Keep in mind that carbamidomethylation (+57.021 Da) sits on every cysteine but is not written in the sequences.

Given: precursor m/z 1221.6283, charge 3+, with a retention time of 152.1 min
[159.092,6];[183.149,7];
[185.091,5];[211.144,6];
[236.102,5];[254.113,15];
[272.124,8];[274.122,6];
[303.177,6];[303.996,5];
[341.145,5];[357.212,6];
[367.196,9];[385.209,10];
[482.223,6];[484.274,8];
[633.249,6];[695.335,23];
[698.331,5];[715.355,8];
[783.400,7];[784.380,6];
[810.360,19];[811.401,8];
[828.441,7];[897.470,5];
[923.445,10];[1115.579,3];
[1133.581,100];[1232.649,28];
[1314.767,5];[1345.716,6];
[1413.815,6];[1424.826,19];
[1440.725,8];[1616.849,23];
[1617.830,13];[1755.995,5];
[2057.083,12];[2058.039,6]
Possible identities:
- WINGMLISLLNYEDGVLDPSSIVPLIDGGTEGFK | fairly confident
Mods: none
Calculated monoisotopic mass: 3661.8590 Da
Error: +1.1 ppm
Intensity explained: 62%
Cleavages seen: 8 of 33
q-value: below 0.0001
From protein: NEDD8-activating enzyme E1 catalytic subunit (UBA3, Q8TBC4)
Location: 174-207
Species: Homo sapiens
Identified fragments: 159.092 -> W immonium; 183.149 -> int. PL-28; 185.091 -> int. PS; 211.144 -> int. PL; 272.124 -> int. DGV; 385.209 -> int. DGVL; 484.274 -> int. PSSIV; 695.335 -> y7; 698.331 -> b6-17; 715.355 -> b6; 810.360 -> y8; 828.441 -> b7; 897.470 -> b8-18; 923.445 -> y9; 1115.579 -> y11-18; 1133.581 -> y11; 1232.649 -> y12; 1616.849 -> y16

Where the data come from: Species sampled: Homo sapiens. The digestion used trypsin. For these measurements the instrument was Q Exactive HF.